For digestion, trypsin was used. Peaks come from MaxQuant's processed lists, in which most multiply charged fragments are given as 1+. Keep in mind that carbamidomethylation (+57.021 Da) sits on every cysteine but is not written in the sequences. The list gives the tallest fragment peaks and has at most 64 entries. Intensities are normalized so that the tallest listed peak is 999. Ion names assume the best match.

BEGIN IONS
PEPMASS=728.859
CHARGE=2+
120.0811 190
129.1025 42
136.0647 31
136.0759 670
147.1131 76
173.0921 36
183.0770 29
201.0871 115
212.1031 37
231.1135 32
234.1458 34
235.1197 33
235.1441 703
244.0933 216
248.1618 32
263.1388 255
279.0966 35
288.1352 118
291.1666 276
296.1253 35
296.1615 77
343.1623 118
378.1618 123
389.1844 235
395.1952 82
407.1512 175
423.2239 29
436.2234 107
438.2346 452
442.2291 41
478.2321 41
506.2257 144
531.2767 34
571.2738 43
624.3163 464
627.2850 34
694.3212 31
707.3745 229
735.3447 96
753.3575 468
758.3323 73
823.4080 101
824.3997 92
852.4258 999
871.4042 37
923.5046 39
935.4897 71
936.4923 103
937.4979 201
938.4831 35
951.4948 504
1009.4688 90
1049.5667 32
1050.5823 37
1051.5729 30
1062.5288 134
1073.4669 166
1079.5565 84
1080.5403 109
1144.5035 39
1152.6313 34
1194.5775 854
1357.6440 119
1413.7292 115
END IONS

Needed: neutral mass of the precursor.
Result 1455.703 Da; calc: (m/z − 1.00728) × 2.

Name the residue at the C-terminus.
K = lysine.

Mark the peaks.
120.0811,imm. F
129.1025,y1-H2O
136.0759,imm. Y
147.1131,y1
234.1458,y2
235.1441,a2
244.0933,DQ internal
263.1388,b2
279.0966,YD internal
291.1666,y3
343.1623,DQV internal
438.2346,y4
442.2291,DQVV internal
478.2321,a4
506.2257,b4
531.2767,y9-H2O++
624.3163,y5
735.3447,y6-H2O
753.3575,y6
852.4258,y7
951.4948,y8
1062.5288,y9-NH3
1079.5565,y9
1194.5775,y10
1357.6440,y11

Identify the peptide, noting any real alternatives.
VYDQVVEWFGSK
Confidence: 0.99

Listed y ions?
y1, y2, y3, y4, y5, y6, y7, y8, y9, y10 and y11.

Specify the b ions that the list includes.
b2 and b4.

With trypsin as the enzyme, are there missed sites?
The peptide contains none.